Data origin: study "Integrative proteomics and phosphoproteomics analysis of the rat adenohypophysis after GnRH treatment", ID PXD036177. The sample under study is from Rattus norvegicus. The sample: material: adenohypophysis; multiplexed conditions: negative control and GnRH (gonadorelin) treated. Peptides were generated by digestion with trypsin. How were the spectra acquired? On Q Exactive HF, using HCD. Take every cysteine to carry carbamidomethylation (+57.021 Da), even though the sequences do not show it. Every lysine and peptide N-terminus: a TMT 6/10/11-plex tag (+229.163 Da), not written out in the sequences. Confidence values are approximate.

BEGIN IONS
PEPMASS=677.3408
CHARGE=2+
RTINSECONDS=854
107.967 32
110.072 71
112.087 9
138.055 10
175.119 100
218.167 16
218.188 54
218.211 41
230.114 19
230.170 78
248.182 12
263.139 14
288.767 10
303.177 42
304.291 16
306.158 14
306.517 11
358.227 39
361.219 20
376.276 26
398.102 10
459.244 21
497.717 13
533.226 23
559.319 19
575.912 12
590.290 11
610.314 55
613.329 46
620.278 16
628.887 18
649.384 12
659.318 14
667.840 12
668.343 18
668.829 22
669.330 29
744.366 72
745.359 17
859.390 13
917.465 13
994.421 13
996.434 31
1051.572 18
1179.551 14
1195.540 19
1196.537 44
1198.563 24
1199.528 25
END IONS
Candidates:
1. QHDLGHMMR, probability 0.98
Modifications: only the fixed ones
Intensity explained: 47%
Cleavages seen: 6 of 8
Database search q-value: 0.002
From protein: Fibronectin (Fn1, P04937)
Taxon: Rattus norvegicus
Residues whose order the peaks leave open: L4-H6
Peaks accounted for: 110.072 is H immonium | 112.087 is R-NH3 immonium | 175.119 is y1 | 230.170 is intact tag | 306.158 is y2 | 358.227 is b1 | 459.244 is b6++ | 590.290 is b8++ | 610.314 is b3 | 668.343 is prec-H2O++ | 668.829 is prec-NH3++ | 669.330 is prec-NH3++ isotope | 744.366 is y6 | 859.390 is y7 | 917.465 is b6 | 996.434 is y8 | 1179.551 is b8